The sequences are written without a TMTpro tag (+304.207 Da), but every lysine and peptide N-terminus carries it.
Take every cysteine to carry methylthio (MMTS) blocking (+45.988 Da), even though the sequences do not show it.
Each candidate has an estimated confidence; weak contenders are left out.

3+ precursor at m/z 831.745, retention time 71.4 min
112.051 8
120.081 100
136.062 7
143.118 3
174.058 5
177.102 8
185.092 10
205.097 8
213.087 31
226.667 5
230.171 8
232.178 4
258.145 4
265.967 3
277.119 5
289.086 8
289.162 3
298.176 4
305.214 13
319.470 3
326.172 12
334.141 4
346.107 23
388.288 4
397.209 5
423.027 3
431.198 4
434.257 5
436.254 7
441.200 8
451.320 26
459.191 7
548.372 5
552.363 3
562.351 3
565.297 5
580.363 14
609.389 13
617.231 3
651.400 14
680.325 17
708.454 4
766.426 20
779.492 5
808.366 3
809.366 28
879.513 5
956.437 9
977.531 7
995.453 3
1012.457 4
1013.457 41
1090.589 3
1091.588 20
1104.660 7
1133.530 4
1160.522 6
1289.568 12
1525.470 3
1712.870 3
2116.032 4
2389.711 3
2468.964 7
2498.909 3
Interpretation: MEDEFGFEIPDIDAEK (0.99)
Cleavages seen: 14 of 15; Order taken from the database: P10-D11
Matched peaks: [(451.320, "y1"), (580.363, "y2"), (651.400, "y3"), (766.426, "y4"), (879.513, "y5"), (1091.588, "y7"), (436.254, "b1"), (565.297, "b2"), (680.325, "b3"), (809.366, "b4"), (956.437, "b5"), (1013.457, "b6"), (1160.522, "b7"), (1289.568, "b8"), (562.351, "y2-H2O"), (995.453, "b6-H2O"), (177.102, "internal FG-CO"), (185.092, "internal PD-CO"), (205.097, "internal FG"), (213.087, "internal PD"), (277.119, "internal EF"), (326.172, "internal IPD"), (334.141, "internal EFG"), (441.200, "internal PDID"), (120.081, "immonium F"), (305.214, "tag ion")]

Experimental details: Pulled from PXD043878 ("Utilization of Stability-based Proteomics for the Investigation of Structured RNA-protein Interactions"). The sample was sourced from Homo sapiens. Recorded for this sample: strain: LNCaP; material: nuclear lysate. The protease here was trypsin. The measurements used Orbitrap Exploris 480 as the mass spectrometer and HCD for fragmentation.